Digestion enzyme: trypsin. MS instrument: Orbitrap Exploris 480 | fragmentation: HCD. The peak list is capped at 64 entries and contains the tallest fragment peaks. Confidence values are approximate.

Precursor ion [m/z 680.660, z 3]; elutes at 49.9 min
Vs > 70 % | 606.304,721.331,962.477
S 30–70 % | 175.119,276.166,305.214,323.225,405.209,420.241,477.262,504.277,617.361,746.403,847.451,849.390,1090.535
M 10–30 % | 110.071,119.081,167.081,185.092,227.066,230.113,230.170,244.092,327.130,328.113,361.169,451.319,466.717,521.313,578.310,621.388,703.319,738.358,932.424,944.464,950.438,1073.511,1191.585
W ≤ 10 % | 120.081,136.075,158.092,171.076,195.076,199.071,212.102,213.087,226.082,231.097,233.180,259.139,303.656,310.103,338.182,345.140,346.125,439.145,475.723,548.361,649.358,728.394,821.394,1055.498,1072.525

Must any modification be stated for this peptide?
Yes (a TMTpro tag on the N-terminus).

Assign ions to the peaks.
158.092 [y(1)-NH3], 175.119 [y(1)], 212.102 [int QT-H2O], 213.087 [int TE-H2O], 230.113 [int QT], 231.097 [int TE], 244.092 [int DQ], 259.139 [y(2)-NH3], 276.166 [y(2)], 305.214 [intact tag], 327.130 [int DQT-H2O], 328.113 [int DTE-H2O], 345.140 [int DQT], 346.125 [int DTE], 405.209 [y(3)], 420.241 [b(1)], 477.262 [b(2)], 504.277 [y(4)], 578.310 [a(3)], 606.304 [b(3)], 617.361 [y(5)], 703.319 [b(4)-H2O], 721.331 [b(4)], 728.394 [y(6)-H2O], 746.403 [y(6)], 821.394 [a(5)], 847.451 [y(7)], 849.390 [b(5)], 932.424 [b(6)-H2O], 944.464 [y(8)-H2O], 950.438 [b(6)], 962.477 [y(8)], 1072.525 [y(9)-H2O], 1073.511 [y(9)-NH3], 1090.535 [y(9)], 1191.585 [y(10)]

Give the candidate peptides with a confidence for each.
[TMTpro]-DGEDQTQDTELVETR 99%